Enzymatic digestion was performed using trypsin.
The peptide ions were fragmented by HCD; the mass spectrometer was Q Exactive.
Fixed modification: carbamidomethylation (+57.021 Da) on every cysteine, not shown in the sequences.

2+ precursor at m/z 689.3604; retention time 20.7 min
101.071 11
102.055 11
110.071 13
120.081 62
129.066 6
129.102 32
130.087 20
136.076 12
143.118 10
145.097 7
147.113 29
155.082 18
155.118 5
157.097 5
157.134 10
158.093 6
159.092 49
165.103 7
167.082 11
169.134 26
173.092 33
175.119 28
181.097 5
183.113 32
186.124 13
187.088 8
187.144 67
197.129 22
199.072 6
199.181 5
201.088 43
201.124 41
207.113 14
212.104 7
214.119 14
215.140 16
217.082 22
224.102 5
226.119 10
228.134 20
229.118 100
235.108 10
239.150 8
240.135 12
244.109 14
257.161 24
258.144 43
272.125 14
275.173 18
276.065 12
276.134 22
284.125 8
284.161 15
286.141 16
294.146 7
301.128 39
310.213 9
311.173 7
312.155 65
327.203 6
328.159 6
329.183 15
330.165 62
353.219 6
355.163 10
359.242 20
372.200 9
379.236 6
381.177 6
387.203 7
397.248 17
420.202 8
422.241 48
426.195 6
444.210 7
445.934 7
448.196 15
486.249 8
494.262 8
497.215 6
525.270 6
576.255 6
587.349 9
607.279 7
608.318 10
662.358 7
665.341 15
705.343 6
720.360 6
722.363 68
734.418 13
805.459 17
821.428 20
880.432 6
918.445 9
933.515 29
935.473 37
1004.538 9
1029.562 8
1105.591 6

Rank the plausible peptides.
1. IDTINVGGWFQK | 99%

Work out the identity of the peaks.
Q immonium = 101.071, F immonium = 120.081, y1-18 = 129.102, y1-17 = 130.087, y1 = 147.113, W immonium = 159.092, a2 = 201.124, int VGG = 214.119, b2 = 229.118, y2-18 = 257.161, y2-17 = 258.144, y2 = 275.173, int GGW = 301.128, int TIN-18 = 311.173, b3-18 = 312.155, int INV = 327.203, int NVGG = 328.159, int TIN = 329.183, b3 = 330.165, y3 = 422.241, int DTIN = 444.210, int GGWF = 448.196, y4 = 608.318, y5 = 665.341, y6-17 = 705.343, y6 = 722.363, y7 = 821.428, y8-17 = 918.445, y8 = 935.473

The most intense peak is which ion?
At m/z 229.118 the ion is b2, which denotes the first 2 residues (ID), charge 1+.

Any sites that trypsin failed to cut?
The peptide contains none.